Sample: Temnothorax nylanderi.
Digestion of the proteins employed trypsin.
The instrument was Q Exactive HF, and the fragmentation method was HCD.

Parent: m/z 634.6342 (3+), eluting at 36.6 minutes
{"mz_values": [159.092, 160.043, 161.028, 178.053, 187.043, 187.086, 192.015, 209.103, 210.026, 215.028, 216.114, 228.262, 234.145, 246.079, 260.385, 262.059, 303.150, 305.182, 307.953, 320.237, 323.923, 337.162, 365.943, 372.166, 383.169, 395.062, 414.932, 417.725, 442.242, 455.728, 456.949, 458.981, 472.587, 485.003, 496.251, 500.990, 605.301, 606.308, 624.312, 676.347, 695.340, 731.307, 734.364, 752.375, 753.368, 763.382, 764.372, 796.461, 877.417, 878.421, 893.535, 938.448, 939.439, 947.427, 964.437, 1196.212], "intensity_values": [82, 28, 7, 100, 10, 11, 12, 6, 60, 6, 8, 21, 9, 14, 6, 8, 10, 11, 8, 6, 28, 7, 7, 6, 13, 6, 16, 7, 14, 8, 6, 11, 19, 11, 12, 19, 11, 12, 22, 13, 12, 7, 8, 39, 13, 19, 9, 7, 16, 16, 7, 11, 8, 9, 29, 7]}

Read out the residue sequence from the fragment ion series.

Precursor m/z 634.6342 at 3+ works out to 1900.881 Da neutral mass.

Beginning at water plus a proton (19.018), read the y ions from the C-terminus:
y2 234.145: +215.127 = a gap, perhaps K + S
y3 305.182: +71.037 = A
y4 442.242: +137.060 = H
y5 605.301: +163.059 = Y
y6 676.347: +71.046 = A
y7 763.382: +87.035 = S
y8 877.417: +114.035 = N
y9 964.437: +87.020 = S
What remains between the final y ion and the whole peptide (MH+)? 937.45 = a gap, left open

b fragments, read from the N-terminus, starting with one proton (1.007):
b? 383.169: +382.162 = a gap, left open
b? 496.251: +113.082 = L/I
b? 624.312: +128.061 = Q
b? 695.340: +71.028 = A
b? 752.375: +57.035 = G
b? 938.448: +186.073 = W

Partial sequence: [gap 382.162]LQAGWSNSAYHA[gap 215.127]. L = Leu or Ile.

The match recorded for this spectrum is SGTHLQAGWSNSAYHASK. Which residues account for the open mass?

382.162 = SGTH (calculated 382.160)
215.127 = SK (calculated 215.127)
Its calculated mass is 1900.882 Da, and the precursor gives 1900.881.

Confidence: firm
Interpreted peaks:
234.145 → y2
305.182 → y3
442.242 → y4
605.301 → y5
303.150 → y5++
676.347 → y6
763.382 → y7
877.417 → y8
964.437 → y9
383.169 → b4
496.251 → b5
624.312 → b6
695.340 → b7
752.375 → b8
938.448 → b9
947.427 → y9-NH3
606.308 → b6-H2O
734.364 → b8-H2O
372.166 → internal AYH
159.092 → imm(W)
878.421 → y8 13C